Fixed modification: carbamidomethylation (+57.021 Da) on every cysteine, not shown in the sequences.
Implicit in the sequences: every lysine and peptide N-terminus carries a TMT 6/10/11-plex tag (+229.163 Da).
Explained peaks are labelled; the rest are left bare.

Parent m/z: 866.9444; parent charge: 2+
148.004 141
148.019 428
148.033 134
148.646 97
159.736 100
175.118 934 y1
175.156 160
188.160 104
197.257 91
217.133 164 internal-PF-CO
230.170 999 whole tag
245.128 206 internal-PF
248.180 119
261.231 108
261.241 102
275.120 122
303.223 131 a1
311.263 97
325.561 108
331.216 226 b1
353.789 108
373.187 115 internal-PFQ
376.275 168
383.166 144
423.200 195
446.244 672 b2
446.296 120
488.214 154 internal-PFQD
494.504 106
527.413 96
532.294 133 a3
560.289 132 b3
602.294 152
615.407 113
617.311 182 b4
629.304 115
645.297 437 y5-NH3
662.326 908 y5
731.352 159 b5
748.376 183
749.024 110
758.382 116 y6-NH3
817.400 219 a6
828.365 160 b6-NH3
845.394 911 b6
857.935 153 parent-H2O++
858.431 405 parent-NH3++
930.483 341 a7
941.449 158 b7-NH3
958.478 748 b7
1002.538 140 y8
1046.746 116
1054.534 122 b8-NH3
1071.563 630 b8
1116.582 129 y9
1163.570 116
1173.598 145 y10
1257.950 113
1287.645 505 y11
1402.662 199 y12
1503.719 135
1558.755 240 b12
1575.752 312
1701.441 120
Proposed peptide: TDNGNNLLPFQDR
Reliability: confident
Modified residues: only the fixed ones
Precursor mass error: -0.0 ppm
Matched intensity: 71%
Backbone bonds with an ion: 9 of 12
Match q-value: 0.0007
From protein: Cytoplasmic polyadenylation element-binding protein 3 (Cpeb3, Q7TN99)
Location: 326-338
Measured neutral mass: 1731.874 Da

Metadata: The sample was sourced from Mus musculus. Sample conditions: strain: C57BL/6J; genotype: wild type. The protease here was trypsin. Measured on Orbitrap Fusion Lumos.